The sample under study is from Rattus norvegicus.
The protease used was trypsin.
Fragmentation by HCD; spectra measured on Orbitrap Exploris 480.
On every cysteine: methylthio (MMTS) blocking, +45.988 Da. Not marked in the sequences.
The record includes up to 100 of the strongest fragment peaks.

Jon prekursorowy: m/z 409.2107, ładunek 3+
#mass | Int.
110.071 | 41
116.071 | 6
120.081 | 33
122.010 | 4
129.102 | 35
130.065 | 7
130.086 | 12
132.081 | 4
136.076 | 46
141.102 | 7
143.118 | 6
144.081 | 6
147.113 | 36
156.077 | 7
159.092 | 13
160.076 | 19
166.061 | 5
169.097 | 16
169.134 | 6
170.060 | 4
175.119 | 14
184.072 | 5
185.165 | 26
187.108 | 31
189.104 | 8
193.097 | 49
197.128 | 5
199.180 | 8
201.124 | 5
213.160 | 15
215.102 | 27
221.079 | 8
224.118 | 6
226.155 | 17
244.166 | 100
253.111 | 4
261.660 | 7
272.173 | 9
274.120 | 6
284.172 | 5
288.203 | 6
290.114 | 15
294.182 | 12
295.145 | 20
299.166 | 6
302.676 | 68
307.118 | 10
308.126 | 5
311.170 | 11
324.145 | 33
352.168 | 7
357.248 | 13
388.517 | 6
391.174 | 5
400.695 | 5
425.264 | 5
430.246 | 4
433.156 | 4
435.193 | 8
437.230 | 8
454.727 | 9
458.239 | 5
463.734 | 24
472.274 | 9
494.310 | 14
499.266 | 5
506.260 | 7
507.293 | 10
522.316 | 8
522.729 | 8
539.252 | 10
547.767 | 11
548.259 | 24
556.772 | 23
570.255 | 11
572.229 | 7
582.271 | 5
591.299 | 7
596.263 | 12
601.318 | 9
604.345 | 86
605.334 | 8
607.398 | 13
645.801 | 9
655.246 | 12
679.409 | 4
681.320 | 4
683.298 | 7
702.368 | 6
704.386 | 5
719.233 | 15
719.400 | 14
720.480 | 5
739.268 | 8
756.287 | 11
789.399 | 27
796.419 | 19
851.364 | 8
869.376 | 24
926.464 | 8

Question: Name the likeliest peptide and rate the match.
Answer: LWHSTEDIPK (confident, 99%)

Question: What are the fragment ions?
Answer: 147.113: y1, 244.166: y2, 357.248: y3, 472.274: y4, 601.318: y5, 702.368: y6, 789.399: y7, 926.464: y8, 463.734: y8^2+, 556.772: y9^2+, 437.230: b3, 869.376: b7, 435.193: b7^2+, 129.102: y1-H2O, 130.086: y1-NH3, 226.155: y2-H2O, 454.727: y8-H2O^2+, 547.767: y9-H2O^2+, 548.259: y9-NH3^2+, 851.364: b7-H2O, 272.173: a2, 433.156: int(STED), 110.071: imm(H), 159.092: imm(W)

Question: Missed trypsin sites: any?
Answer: None present.

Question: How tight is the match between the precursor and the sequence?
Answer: The computed m/z is 409.2119; the error is therefore -2.9 ppm.